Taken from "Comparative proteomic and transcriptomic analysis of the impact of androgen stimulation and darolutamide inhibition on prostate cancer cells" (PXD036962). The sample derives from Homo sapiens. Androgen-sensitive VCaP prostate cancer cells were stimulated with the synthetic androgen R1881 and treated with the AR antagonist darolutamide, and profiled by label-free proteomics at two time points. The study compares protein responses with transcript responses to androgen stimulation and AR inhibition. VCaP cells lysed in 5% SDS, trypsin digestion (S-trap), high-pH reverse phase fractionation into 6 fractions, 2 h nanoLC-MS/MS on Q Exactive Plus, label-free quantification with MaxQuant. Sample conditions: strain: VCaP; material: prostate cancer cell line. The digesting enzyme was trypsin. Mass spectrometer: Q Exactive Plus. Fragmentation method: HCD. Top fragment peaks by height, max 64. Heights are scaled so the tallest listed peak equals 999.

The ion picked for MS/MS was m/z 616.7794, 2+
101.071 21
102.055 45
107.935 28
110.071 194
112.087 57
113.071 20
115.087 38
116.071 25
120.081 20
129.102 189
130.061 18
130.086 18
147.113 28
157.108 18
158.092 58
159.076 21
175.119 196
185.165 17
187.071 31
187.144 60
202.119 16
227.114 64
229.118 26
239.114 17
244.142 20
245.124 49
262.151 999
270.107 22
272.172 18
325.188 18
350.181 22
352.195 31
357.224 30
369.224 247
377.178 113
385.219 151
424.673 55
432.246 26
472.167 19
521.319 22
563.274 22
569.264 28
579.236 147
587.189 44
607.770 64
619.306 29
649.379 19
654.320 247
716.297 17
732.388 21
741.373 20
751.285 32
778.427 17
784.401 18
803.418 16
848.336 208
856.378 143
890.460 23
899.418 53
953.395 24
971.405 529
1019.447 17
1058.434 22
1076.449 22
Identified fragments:
mz,ion
175.119,y1 +R
262.151,y2 +S
377.178,y3 +D
579.236,y5 +SD
751.285,y7 +GD
848.336,y8 +P
424.673,y8++
229.118,b2 +[Formyl]-IS
385.219,b3 +R
654.320,b6 +PGD
856.378,b8 +SD
971.405,b9 +D
1058.434,b10 +S
157.108,y1-H2O
158.092,y1-NH3
244.142,y2-H2O
245.124,y2-NH3
953.395,b9-H2O
357.224,a3
607.770,precursor-H2O++
270.107,int PGD
472.167,int PGDSD
112.087,imm(R-NH3)
Peptide matches:
  [Formyl]-ISRPGDSDDSR	0.85
Modifications: formylation on the N-terminus | Chemical formula: C47H77N17O22 | Error: +1.1 ppm | Share of listed intensity explained: 67% | Backbone bonds with an ion: 7 of 10 | Source protein: Heterogeneous nuclear ribonucleoprotein L (HNRNPL, P14866) | Taxon: Homo sapiens | Order not fixed by the main ion series: I1-S2, G5-D6, S7-D8